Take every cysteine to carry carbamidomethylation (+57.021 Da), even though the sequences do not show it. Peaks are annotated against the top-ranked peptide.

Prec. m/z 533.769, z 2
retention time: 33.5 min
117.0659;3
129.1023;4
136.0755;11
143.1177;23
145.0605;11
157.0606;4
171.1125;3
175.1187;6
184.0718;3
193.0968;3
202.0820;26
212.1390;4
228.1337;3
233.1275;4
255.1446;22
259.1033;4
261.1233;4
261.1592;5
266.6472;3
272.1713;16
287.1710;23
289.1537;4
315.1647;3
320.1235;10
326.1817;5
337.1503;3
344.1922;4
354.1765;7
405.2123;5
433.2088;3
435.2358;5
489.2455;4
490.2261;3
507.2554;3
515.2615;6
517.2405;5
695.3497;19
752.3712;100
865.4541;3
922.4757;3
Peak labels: y(1) 175.12, y(2) 272.17, y(3) 435.24, y(5) 695.35, y(6) 752.37, y(7) 865.45, y(8) 922.48, b(2) 145.06, b(3) 202.08, b(4) 315.16, y(2)-NH3 255.14, y(4)-NH3 515.26, b(3)-H2O 184.07, b(5)-H2O 354.18, b(6)-H2O 517.24, a(2) 117.07, a(4) 287.17, internal GI-CO 143.12, internal GI 171.11, internal GGI 228.13, internal YP-CO 233.13, internal YP 261.12, imm Y 136.08
Proposed peptide: SGGIGYPYPR (0.99)
Mods: none
Explained intensity: 82%
Backbone bonds with an ion: 7 of 9
Protein: Heterogeneous nuclear ribonucleoprotein U (HNRNPU, Q00839)
Taxon: Homo sapiens
Precursor neutral mass: 1065.523 Da
Residues whose order the peaks leave open: S1-G2, Y6-P7

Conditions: Sampled organism(s): Homo sapiens. These are HCD spectra.